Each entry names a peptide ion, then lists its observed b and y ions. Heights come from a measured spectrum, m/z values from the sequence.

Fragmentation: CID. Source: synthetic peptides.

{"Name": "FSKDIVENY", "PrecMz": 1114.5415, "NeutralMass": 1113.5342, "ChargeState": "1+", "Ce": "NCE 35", "productMz": [363.203,425.167,478.230,524.235,591.314,637.319,690.382,752.346,819.425,880.441,933.468,967.473], "RelativeIntensity": [3,3,25,2,58,6,99,6,82,37,100,6], "label": ["b3","y3","b4","y4","b5","y5","b6","y6","b7","y7","b8","y8"]}

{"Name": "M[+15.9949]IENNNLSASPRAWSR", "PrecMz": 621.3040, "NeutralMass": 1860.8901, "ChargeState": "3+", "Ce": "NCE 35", "productMz": [175.119,260.137,261.127,262.151,338.188,386.714,390.169,430.230,448.230,465.749,504.212,509.265,519.267,565.807,618.255,672.322,675.369,679.850,732.298,736.871,772.421,800.880,801.393,844.396,845.382,857.935,859.453,930.490,932.414,1003.451,1017.522,1472.735], "RelativeIntensity": [1,1,5,1,1,3,6,8,1,3,2,13,1,5,1,1,1,10,1,35,1,1,100,1,2,7,1,1,1,1,1,1], "label": ["y1","y4++","b2","y2","y5++","y6++","b3","y7++","y3","y8++","b4","y9++","y4","y10++","b5","b12++","y5","y12++","b6","y13++","y6","b14++","y14++","b15++","b7","y15++","y7","y8","b8","b9","y9","y13"]}

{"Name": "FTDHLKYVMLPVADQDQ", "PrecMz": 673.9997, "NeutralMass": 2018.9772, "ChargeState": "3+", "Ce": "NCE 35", "productMz": [249.123,251.108,262.103,390.162,453.229,501.209,502.764,505.189,568.284,576.226,614.293,624.826,673.352,703.853,722.886,742.388,758.405,772.347,815.919,828.924,879.948,885.431,886.438,905.452,937.461,1004.520,1016.472,1115.540,1135.560,1248.645,1278.604], "RelativeIntensity": [1,1,6,3,1,1,6,9,16,10,2,88,1,1,47,1,52,28,26,1,59,4,3,1,100,1,1,5,1,4,1], "label": ["b2","b4++","y2","y3","b7++","b4","b8++","y4","b9++","y5","b5","b10++","b11++","y12++","b12++","b6","b13++","y7","b14++","y14++","b15++","y8","y15++","b7","b16++","b8","y9","y10","b9","b10","y11"]}

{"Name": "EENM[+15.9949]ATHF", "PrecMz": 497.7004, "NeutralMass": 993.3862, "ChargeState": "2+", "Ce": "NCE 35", "productMz": [166.086,238.119,259.092,303.145,368.658,373.135,404.193,415.161,433.179,475.230,520.171,591.208,622.265,692.256,736.308,829.315,865.351], "RelativeIntensity": [26,1,7,26,24,1,41,38,4,100,2,1,9,1,17,19,1], "label": ["y1","y4++","b2","y2","y6++","b3","y3","b7++","y7++","y4","b4","b5","y5","b6","y6","b7","y7"]}

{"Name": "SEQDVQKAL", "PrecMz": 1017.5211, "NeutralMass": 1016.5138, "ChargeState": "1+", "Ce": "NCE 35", "productMz": [331.234,345.140,459.293,460.167,558.361,559.236,673.388,687.294,801.446,815.389,886.427,930.489], "RelativeIntensity": [3,2,9,9,5,23,3,20,8,10,100,1], "label": ["y3","b3","y4","b4","y5","b5","y6","b6","y7","b7","b8","y8"]}

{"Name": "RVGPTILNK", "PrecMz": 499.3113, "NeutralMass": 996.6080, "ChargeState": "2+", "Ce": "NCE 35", "productMz": [147.113,244.166,256.153,256.177,261.156,294.689,312.695,313.198,343.216,369.237,374.240,410.251,421.261,426.259,487.324,511.299,588.372,624.383,685.424,737.467,742.446,841.514,851.510], "RelativeIntensity": [5,15,2,2,31,1,1,2,1,3,20,1,1,1,5,11,1,71,2,100,4,4,41], "label": ["y1","y4++","b5++","b2","y2","y5++","b6++","b3","y6++","b7++","y3","b4","y8++","b8++","y4","b5","y5","b6","y6","b7","y7","y8","b8"]}

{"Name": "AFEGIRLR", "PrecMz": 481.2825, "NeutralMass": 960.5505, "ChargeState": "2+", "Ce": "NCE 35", "productMz": [175.119,219.113,279.198,288.203,307.708,337.685,348.155,372.230,394.227,405.177,444.304,445.764,518.261,557.388,614.410,674.362,743.452,787.446,890.521], "RelativeIntensity": [18,19,1,11,100,1,2,13,1,3,4,13,1,2,11,19,11,21,1], "label": ["y1","b2","y4++","y2","y5++","b6++","b3","y6++","b7++","b4","y3","y7++","b5","y4","y5","b6","y6","b7","y7"]}

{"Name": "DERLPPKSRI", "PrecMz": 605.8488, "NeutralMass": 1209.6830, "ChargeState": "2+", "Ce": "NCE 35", "productMz": [245.077,288.203,306.161,349.221,354.687,375.235,401.178,405.763,418.735,462.251,483.814,503.330,514.262,540.301,548.335,600.383,611.315,697.436,708.367,810.520,836.462,923.495,966.621,1079.596,1095.663], "RelativeIntensity": [1,1,1,1,1,1,3,1,1,1,13,1,3,7,100,1,1,7,1,5,1,1,1,1,1], "label": ["b2","y2","b5++","y6++","b6++","y3","b3","y7++","b7++","b8++","y8++","y4","b4","b9++","y9++","y5","b5","y6","b6","y7","b7","b8","y8","b9","y9"]}

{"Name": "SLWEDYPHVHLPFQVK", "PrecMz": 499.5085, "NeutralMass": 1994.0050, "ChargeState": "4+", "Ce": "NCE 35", "productMz": [147.113,201.123,246.181,261.158,290.173,309.684,323.196,368.882,374.240,387.203,422.196,434.756,459.891,484.290,492.242,514.727,516.245,521.308,541.265,552.819,598.970,601.346,616.974,618.361,631.272,632.791,636.665,682.877,689.333,731.445,737.859,740.391,794.336,804.912,811.394,868.504,875.423,891.388,897.952,924.957,967.572,1127.516], "RelativeIntensity": [1,19,1,1,1,1,1,1,1,3,1,1,2,1,1,1,1,1,1,1,100,9,1,6,3,3,1,3,4,1,1,25,1,4,1,1,1,1,1,1,1,1], "label": ["y1","b2","y2","y4++","y7+++","y5++","y8+++","y9+++","y3","b3","b10+++","y7++","b11+++","y8++","b12+++","b8++","b4","y4","b13+++","y9++","y14+++","y10++","b15+++","y5","b5","b10++","y15+++","y11++","b11++","y6","b12++","y12++","b6","y13++","b13++","y7","b14++","b7","y14++","b15++","y8","b9"]}

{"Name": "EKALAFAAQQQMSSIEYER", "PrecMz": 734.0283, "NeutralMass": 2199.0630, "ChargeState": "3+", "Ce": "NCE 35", "productMz": [234.116,257.155,258.145,304.162,329.182,355.179,366.208,401.727,442.211,442.266,465.756,467.225,507.732,513.303,571.761,593.814,596.267,635.790,659.335,660.372,699.820,702.851,709.352,746.367,770.857,796.384,802.446,802.909,844.391,879.909,883.416,930.504,936.451,948.962,971.970,1013.483,1014.456,1036.017,1058.563,1142.515,1186.621,1270.573,1317.662,1398.632,1469.669,1491.726,1540.706], "RelativeIntensity": [1,2,3,9,6,2,1,2,13,13,1,38,5,12,8,24,77,19,34,31,21,14,33,7,44,44,16,16,42,26,100,18,5,3,10,5,62,1,8,22,4,8,2,1,1,1,1], "label": ["y3++","b5++","b2","y2","b3","y5++","b7++","b8++","y7++","b4","b9++","y3","y8++","b5","y9++","b11++","y4","y10++","b12++","b6","y11++","b13++","y5","b14++","y13++","y6","b8","b15++","y14++","y15++","y7","b9","y16++","b17++","y17++","b18++","y8","y18++","b10","y9","b11","y10","b12","y11","y12","b14","y13"]}